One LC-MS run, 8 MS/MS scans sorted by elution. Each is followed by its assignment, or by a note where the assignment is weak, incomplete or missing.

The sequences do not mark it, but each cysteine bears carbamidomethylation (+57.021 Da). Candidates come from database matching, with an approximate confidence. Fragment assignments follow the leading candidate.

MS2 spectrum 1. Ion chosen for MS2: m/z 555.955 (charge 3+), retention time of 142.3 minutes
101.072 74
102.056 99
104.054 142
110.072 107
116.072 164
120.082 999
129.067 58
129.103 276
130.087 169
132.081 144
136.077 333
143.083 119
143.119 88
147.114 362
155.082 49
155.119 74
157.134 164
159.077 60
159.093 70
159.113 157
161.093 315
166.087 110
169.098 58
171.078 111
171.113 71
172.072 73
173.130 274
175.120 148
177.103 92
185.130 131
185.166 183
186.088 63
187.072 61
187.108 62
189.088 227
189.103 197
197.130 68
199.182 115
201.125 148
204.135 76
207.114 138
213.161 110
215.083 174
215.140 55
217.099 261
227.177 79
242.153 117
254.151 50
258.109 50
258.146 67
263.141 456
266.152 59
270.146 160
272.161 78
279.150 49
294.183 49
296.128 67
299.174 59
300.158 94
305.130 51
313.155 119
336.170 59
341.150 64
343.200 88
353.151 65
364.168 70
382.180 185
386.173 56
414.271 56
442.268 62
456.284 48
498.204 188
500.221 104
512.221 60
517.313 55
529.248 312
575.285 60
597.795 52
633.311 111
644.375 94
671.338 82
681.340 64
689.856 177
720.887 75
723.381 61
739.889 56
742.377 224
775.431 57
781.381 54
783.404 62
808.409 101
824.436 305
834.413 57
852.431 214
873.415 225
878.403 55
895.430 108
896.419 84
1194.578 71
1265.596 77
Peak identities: 147.114 is y1+, 781.381 is y7+, 895.430 is y8+, 1194.578 is y11+, 597.795 is y11++, 633.311 is y12++, 689.856 is y13++, 189.088 is b2+, 129.103 is y1-H2O+, 130.087 is y1-NH3+, 878.403 is y8-NH3+, 681.340 is y13-NH3++, 171.078 is b2-H2O+, 270.146 is b3-H2O+, 161.093 is a2+
Likeliest peptide: TSVLADALNAINNAEK, carrying a sodium ion in place of a proton (+21.982 Da) at an undetermined site
Est. probability: 40%
Not ruled out: none of these, probability 60%

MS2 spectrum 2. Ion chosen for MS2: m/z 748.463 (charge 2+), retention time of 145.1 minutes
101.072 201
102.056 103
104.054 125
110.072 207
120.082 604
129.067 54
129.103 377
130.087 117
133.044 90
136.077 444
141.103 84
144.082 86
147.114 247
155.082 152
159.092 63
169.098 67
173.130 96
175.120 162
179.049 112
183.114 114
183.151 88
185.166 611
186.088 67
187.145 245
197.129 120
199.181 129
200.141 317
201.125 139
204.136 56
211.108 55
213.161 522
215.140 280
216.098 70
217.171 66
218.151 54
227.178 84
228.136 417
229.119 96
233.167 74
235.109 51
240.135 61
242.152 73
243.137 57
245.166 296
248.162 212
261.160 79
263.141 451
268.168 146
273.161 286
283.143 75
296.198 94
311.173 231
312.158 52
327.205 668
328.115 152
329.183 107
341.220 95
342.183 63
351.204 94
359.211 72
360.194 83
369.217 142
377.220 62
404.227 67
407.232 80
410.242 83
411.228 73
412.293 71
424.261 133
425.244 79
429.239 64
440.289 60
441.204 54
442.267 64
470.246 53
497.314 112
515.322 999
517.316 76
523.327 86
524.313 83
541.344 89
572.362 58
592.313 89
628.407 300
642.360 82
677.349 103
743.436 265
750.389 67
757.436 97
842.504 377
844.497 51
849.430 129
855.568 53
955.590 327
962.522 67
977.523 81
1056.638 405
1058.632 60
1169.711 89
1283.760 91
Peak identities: 147.114 is y1+, 248.162 is y2+, 515.322 is y5+, 628.407 is y6+, 743.436 is y7+, 842.504 is y8+, 955.590 is y9+, 1056.638 is y10+, 1283.760 is y12+, 213.161 is b2+, 327.205 is b3+, 440.289 is b4+, 129.103 is y1-H2O+, 130.087 is y1-NH3+, 497.314 is y5-H2O+, 523.327 is b5-H2O+, 524.313 is b5-NH3+, 185.166 is a2+, 412.293 is a4+, 268.168 is internal LPG, 311.173 is internal NLT-H2O, 329.183 is internal NLT, 341.220 is internal LNL, 369.217 is internal PGLT, 425.244 is internal VDLP, 429.239 is internal TLVD, 442.267 is internal LNLT
Likeliest peptide: VLNLTLVDLPGLTK
Est. probability: 99%

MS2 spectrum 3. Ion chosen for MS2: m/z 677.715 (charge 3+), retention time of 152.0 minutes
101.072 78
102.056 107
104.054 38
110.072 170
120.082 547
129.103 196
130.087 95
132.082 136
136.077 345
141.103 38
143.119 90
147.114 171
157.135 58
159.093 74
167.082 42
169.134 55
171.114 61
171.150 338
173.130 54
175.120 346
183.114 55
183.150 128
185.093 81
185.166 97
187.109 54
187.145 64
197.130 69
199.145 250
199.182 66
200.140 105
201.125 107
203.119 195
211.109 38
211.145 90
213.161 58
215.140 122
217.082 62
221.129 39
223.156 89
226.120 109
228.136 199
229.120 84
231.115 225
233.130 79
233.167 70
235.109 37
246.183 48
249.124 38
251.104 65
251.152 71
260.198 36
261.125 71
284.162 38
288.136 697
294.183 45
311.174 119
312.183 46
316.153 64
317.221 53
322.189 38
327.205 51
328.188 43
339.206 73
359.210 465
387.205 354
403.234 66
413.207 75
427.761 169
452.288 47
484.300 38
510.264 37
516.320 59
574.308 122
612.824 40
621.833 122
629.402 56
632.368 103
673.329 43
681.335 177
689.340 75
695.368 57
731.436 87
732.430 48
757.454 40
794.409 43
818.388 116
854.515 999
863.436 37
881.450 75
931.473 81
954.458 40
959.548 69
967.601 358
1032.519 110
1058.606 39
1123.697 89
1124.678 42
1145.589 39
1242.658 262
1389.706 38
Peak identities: 175.120 is y1+, 312.183 is y2+, 574.308 is y4+, 689.340 is y5+, 818.388 is y6+, 931.473 is y7+, 1032.519 is y8+, 1145.589 is y9+, 1242.658 is y10+, 621.833 is y10++, 695.368 is y11++, 199.145 is b2+, 612.824 is y10-H2O++, 171.150 is a2+, 327.205 is internal VIN, 102.056 is immonium E, 110.072 is immonium H, 120.082 is immonium F, 136.077 is immonium Y
Likeliest peptide: VVINLTFPLTIEDYVHR isolated at M+2
Est. probability: 98%

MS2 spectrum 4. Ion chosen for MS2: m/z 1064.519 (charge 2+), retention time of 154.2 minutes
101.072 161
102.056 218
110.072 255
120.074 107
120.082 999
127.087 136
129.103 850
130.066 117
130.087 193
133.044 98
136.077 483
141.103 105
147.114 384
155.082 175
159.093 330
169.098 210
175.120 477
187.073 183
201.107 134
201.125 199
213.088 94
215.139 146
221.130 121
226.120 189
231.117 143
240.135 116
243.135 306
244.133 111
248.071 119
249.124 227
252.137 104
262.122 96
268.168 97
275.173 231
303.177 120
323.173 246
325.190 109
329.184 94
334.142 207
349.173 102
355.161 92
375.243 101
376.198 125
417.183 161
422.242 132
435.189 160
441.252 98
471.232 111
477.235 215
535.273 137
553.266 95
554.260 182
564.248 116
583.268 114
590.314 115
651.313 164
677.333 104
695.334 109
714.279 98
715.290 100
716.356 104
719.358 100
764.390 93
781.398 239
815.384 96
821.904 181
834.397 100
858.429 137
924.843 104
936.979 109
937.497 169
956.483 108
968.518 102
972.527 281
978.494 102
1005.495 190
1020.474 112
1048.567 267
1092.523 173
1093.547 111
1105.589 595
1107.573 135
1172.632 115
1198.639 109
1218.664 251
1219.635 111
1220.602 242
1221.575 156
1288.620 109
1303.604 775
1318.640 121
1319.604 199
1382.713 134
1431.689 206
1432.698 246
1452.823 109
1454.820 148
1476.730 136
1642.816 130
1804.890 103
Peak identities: 147.114 is y1+, 275.173 is y3+, 477.235 is y5+, 590.314 is y6+, 719.358 is y7+, 834.397 is y8+, 1020.474 is y9+, 1303.604 is y11+, 1431.689 is y12+, 716.356 is y12++, 187.073 is b2+, 334.142 is b3+, 435.189 is b4+, 695.334 is b6+, 129.103 is y1-H2O+, 130.087 is y1-NH3+, 201.125 is y2-NH3+, 764.390 is y13-NH3++, 417.183 is b4-H2O+, 564.248 is b5-H2O+, 677.333 is b6-H2O+, 102.056 is immonium E, 120.082 is immonium F, 159.093 is immonium W, 1432.698 is y12+ iso1
Likeliest peptide: GEFTFLKPWWDEISDGAK isolated at M+2
Est. probability: 99%

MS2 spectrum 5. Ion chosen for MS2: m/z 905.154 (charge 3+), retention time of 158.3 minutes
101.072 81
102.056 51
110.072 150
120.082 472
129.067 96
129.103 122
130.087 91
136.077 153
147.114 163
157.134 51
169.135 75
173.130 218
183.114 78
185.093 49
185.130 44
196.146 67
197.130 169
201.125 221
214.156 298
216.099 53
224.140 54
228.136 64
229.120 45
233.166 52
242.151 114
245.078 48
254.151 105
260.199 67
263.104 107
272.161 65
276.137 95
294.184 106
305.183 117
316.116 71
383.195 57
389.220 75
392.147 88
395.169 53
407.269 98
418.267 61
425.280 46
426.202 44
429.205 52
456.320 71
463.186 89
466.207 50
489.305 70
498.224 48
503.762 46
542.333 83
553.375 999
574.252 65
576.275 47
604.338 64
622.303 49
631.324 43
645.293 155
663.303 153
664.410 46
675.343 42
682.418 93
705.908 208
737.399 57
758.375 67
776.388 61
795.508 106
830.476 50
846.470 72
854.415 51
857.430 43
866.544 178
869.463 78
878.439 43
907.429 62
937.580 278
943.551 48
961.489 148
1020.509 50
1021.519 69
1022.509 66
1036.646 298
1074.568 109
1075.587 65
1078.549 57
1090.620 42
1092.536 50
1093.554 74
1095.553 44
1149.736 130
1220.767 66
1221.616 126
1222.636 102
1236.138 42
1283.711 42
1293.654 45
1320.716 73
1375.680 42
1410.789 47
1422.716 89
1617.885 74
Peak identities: 147.114 is y1+, 305.183 is y3+, 418.267 is y4+, 489.305 is y5+, 604.338 is y6+, 846.470 is y8+, 961.489 is y9+, 1074.568 is y10+, 1320.716 is y12+, 1617.885 is y15+, 1236.138 is y23++, 242.151 is b2+, 389.220 is b3+, 1095.553 is b10+, 129.103 is y1-H2O+, 130.087 is y1-NH3+, 201.125 is y4-NH3++, 1283.711 is y24-H2O++, 224.140 is b2-H2O+, 869.463 is b8-H2O+, 503.762 is b9-H2O++, 1078.549 is b10-NH3+, 631.324 is b12-H2O++, 737.399 is b14-H2O++, 101.072 is a1+, 214.156 is a2+, 254.151 is internal IGT-H2O, 272.161 is internal IGT, 395.169 is internal AADH, 102.056 is immonium E, 110.072 is immonium H, 120.082 is immonium F
Likeliest peptide: QIFQIAADHAPSIVFIDEIDAIGTK isolated at M+1
Est. probability: 99%

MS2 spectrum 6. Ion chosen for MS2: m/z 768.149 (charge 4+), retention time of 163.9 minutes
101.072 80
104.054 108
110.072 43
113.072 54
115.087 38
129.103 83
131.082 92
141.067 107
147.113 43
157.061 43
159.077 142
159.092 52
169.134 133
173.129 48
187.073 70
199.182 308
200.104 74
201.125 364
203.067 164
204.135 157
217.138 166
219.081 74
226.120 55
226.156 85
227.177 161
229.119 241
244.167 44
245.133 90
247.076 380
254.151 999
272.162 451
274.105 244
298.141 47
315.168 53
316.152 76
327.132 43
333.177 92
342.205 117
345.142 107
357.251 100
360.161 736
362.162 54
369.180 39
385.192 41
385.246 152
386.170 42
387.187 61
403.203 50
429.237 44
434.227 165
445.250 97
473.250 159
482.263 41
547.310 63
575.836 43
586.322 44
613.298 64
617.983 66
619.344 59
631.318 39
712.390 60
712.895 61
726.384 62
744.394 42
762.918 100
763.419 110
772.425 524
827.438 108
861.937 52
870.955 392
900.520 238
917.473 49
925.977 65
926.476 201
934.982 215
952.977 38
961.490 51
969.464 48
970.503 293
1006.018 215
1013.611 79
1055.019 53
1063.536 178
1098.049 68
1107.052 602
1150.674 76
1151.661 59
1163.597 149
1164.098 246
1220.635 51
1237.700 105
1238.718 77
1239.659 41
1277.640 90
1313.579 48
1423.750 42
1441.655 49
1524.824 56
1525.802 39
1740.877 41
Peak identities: 147.113 is y1+, 204.135 is y2+, 333.177 is y3+, 434.227 is y4+, 547.310 is y5+, 772.425 is y7+, 900.520 is y8+, 1013.611 is y9+, 1150.674 is y10+, 575.836 is y10++, 1237.700 is y11+, 619.344 is y11++, 712.390 is y12++, 1524.824 is y13+, 762.918 is y13++, 827.438 is y14++, 870.955 is y15++, 934.982 is y16++, 970.503 is y17++, 1006.018 is y18++, 1063.536 is y19++, 1107.052 is y20++, 1163.597 is y21++, 1277.640 is y23++, 159.077 is b2+, 272.162 is b3+, 385.246 is b4+, 631.318 is b6+, 744.394 is b7+, 129.103 is y1-H2O+, 315.168 is y3-H2O+, 316.152 is y3-NH3+, 861.937 is y15-H2O++, 925.977 is y16-H2O++, 926.476 is y16-NH3++, 961.490 is y17-H2O++, 1055.019 is y19-NH3++, 1098.049 is y20-H2O++, 141.067 is b2-H2O+, 254.151 is b3-H2O+, 613.298 is b6-H2O+, 726.384 is b7-H2O+, 131.082 is a2+, 244.167 is a3+, 357.251 is a4+, 173.129 is internal LS-CO, 187.073 is internal DA, 199.182 is internal II-CO, 200.104 is internal AQ, 201.125 is internal LS, 203.067 is internal SD, 217.138 is internal IM-CO, 219.081 is internal MD-CO, 226.120 is internal PQ, 226.156 is internal KP, 227.177 is internal II, 229.119 is internal DL, 245.133 is internal IM, 247.076 is internal MD, 274.105 is internal SDA, 327.132 is internal QSE-H2O, 342.205 is internal DLL, 345.142 is internal QSE, 360.161 is internal IMD, 386.170 is internal DAAQ, 387.187 is internal LSDA, 429.237 is internal DLLS, 101.072 is immonium Q, 104.054 is immonium M, 110.072 is immonium H, 159.092 is immonium W, 712.895 is y12++ iso1, 763.419 is y13++ iso1, 1164.098 is y21++ iso1
Likeliest peptide: GTIIMDLLSDAAQSETWSHIKPQLTEGK
Est. probability: 75%
Not ruled out: none of these, probability 25%

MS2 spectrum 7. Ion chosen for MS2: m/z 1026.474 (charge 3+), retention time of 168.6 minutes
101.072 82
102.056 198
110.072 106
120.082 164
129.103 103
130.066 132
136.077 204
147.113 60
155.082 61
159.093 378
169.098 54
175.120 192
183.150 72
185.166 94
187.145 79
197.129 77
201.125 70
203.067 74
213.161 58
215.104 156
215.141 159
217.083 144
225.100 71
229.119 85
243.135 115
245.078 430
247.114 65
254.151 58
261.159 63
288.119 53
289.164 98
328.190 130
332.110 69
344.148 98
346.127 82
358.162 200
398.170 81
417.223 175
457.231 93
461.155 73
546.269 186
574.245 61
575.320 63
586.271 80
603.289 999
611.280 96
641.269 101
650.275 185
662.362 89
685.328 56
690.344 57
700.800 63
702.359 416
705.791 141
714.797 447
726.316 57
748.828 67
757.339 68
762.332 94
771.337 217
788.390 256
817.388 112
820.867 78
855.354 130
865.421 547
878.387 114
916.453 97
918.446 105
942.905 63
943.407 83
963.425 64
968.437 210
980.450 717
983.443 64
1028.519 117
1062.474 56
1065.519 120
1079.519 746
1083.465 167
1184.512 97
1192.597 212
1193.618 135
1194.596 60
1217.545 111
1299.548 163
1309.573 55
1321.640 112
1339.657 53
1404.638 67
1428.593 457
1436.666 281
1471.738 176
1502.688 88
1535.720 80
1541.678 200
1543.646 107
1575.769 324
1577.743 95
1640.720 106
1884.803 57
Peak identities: 175.120 is y1+, 289.164 is y2+, 417.223 is y3+, 546.269 is y4+, 603.289 is y5+, 702.359 is y6+, 865.421 is y7+, 980.450 is y8+, 1079.519 is y9+, 1192.597 is y10+, 1321.640 is y11+, 1436.666 is y12+, 203.067 is b2+, 611.280 is b6+, 726.316 is b7+, 855.354 is b8+, 968.437 is b9+, 1083.465 is b10+, 1184.512 is b11+, 1299.548 is b12+, 650.275 is b12++, 1428.593 is b13+, 714.797 is b13++, 1541.678 is b14+, 771.337 is b14++, 1640.720 is b15+, 820.867 is b15++, 878.387 is b16++, 1884.803 is b17+, 942.905 is b17++, 685.328 is y6-NH3+, 963.425 is y8-NH3+, 641.269 is b12-H2O++, 705.791 is b13-H2O++, 762.332 is b14-H2O++, 185.166 is internal LV-CO, 201.125 is internal LD-CO, 213.161 is internal LV, 215.104 is internal VD, 215.141 is internal EL-CO, 217.083 is internal DT, 229.119 is internal LD, 243.135 is internal EL, 245.078 is internal DE, 288.119 is internal DTA, 328.190 is internal LVD, 332.110 is internal DTD, 344.148 is internal VDE, 346.127 is internal TDE, 358.162 is internal DEL, 457.231 is internal DELV, 461.155 is internal DTDE, 101.072 is immonium Q, 102.056 is immonium E, 110.072 is immonium H, 136.077 is immonium Y, 943.407 is b17++ iso1
Likeliest peptide: SDTAVHDELDTDELVDEIVDYVGEQNR isolated at M+1
Est. probability: 99%

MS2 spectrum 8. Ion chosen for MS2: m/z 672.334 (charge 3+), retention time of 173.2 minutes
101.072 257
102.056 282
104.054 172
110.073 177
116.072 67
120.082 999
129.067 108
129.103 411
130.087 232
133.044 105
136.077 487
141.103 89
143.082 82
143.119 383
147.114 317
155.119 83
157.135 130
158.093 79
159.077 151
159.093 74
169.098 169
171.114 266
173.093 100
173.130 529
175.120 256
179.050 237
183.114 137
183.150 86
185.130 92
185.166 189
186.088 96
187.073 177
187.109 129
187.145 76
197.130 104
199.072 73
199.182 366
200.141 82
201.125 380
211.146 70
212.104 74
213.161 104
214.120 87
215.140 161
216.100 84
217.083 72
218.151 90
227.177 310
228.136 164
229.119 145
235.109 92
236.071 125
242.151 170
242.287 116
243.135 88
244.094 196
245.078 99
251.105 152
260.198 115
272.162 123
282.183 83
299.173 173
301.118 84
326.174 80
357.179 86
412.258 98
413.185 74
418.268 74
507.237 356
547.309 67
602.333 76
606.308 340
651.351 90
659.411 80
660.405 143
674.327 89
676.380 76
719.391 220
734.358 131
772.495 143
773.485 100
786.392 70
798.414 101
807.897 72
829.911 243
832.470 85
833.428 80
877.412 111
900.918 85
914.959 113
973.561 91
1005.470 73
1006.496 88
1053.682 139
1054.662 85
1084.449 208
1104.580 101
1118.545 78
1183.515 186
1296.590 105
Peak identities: 175.120 is y1+, 507.237 is y5+, 606.308 is y6+, 719.391 is y7+, 832.470 is y8+, 786.392 is y15++, 829.911 is y16++, 914.959 is y18++, 187.073 is b2+, 244.094 is b3+, 357.179 is b4+, 1084.449 is b11+, 1183.515 is b12+, 1296.590 is b13+, 158.093 is y1-NH3+, 159.077 is a2+, 216.100 is a3+, 102.056 is immonium E, 104.054 is immonium M
Likeliest peptide: DAGLSTSDVSEVILVGGMSR with a sodium ion in place of a proton (+21.982 Da); the site is not settled
Est. probability: 90%

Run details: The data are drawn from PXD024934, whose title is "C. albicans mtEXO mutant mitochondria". Sample origin: Candida albicans. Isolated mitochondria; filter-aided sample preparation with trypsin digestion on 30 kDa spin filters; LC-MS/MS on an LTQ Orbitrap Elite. Proteins were proteolysed with trypsin. MS instrument: LTQ Orbitrap Elite | fragmentation: HCD.